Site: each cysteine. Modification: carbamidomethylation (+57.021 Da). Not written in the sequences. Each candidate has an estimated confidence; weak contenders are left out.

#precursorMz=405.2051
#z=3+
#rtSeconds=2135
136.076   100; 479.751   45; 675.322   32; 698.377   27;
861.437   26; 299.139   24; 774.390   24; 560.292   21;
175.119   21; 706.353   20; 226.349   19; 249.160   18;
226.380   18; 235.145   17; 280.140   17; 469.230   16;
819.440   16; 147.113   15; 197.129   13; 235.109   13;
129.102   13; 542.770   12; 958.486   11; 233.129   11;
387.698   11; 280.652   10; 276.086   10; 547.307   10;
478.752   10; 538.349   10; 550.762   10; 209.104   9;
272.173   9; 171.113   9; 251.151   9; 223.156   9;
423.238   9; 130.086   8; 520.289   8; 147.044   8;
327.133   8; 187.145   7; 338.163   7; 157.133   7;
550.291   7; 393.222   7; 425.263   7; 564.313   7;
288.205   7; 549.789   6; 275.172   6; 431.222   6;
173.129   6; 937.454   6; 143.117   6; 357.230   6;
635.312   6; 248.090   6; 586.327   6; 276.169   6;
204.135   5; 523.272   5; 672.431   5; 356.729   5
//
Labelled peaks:
175.119  y1+ +R
276.169  y2+ +T
423.238  y3+ +F
560.292  y4+ +H
280.652  y4++
675.322  y5+ +D
338.163  y5++
774.390  y6+ +V
387.698  y6++
937.454  y7+ +Y
469.230  y7++
550.762  y8++ +Y
249.160  a2+
136.076  imm Y
Best hit: IYYVDHFTR 99%
Modified residues: none; Molecular formula: C58H80N14O15; Theoretical neutral mass: 1212.5928 Da; Precursor mass error: +0.6 ppm; Explained intensity: 34%; Bond coverage: 8 of 8; Organism: Homo sapiens; Residues whose order the peaks leave open: none
Probably mixed in: IGSPYCLHLR [z=3] - b2+ 171.113, y2+ 288.205, y3+ 425.263, y4+ 538.349, y5+ 698.377, y6+ 861.437

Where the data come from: Material from Homo sapiens was analysed. The study tests whether a molecular glue-based PROTAC (CV2a), linking a 14-3-3/ERα stabilizer to a VHL ligand, stabilizes the 14-3-3/ERα complex in cells. MCF7 cells were treated with vehicle (DMSO) or 10 µM CV2a for 6 or 24 h, and endogenous 14-3-3 was immunoprecipitated and its interactors were profiled by label-free LC-MS/MS. Peptides were generated by digestion with trypsin. MS instrument: Orbitrap Exploris 480 | fragmentation: HCD.